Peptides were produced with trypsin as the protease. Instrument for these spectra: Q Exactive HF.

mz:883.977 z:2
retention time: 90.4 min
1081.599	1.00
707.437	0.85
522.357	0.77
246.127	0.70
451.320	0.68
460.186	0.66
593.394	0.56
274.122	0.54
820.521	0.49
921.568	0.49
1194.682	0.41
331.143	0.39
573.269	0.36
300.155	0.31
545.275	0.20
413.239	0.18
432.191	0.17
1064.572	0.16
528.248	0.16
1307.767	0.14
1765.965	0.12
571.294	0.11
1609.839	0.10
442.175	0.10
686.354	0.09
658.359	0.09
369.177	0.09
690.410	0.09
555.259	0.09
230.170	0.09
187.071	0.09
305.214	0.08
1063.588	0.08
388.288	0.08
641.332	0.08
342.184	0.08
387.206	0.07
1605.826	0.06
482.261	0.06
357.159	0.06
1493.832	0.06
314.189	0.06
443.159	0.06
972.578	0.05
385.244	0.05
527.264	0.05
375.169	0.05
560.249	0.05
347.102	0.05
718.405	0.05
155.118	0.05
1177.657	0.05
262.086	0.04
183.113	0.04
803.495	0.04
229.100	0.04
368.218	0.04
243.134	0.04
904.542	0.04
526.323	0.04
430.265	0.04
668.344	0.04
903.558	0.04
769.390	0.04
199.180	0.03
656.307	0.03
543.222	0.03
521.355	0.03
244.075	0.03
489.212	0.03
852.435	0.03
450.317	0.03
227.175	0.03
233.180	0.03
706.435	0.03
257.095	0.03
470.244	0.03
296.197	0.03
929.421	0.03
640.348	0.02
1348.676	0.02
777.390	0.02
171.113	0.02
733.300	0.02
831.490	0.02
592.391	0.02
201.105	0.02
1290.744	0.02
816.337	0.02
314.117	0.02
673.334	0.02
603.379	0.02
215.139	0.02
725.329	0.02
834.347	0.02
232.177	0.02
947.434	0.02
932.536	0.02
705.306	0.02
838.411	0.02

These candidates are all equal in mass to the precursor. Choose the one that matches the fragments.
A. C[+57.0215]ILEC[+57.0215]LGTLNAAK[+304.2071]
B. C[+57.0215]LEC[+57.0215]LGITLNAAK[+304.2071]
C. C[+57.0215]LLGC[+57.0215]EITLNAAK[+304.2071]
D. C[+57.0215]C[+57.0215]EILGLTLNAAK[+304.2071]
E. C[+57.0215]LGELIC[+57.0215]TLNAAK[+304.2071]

E
b and y ions with a match: 10 for A, 10 for B, 11 for C, 8 for D and 16 for E.

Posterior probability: 0.99
Labelled peaks:
internal LG: 171.11
internal GE: 187.07
internal LI-CO: 199.18
internal TL: 215.14
internal LI: 227.18
internal EL: 243.13
internal C[+57.0215]T-H2O: 244.08
a_2: 246.13
internal C[+57.0215]T: 262.09
b_2: 274.12
internal LGE: 300.16
intact tag: 305.21
b_3: 331.14
internal IC[+57.0215]T-H2O: 357.16
internal IC[+57.0215]T: 375.17
internal LIC[+57.0215]: 387.21
internal LGEL: 413.24
a_4: 432.19
b_4-H2O: 442.18
y_1: 451.32
b_4: 460.19
internal C[+57.0215]TLN: 489.21
y_2: 522.36
a_5: 545.28
b_5-H2O: 555.26
b_5: 573.27
y_3: 593.39
a_6: 658.36
b_6-H2O: 668.34
b_6: 686.35
y_4-NH3: 690.41
y_4: 707.44
y_5-NH3: 803.50
y_5: 820.52
y_6-H2O: 903.56
y_6-NH3: 904.54
y_6: 921.57
b_8-H2O: 929.42
b_8: 947.43
y_7-H2O: 1063.59
y_7-NH3: 1064.57
y_7: 1081.60
y_8-NH3: 1177.66
y_8: 1194.68
y_9-NH3: 1290.74
y_9: 1307.77
y_11: 1493.83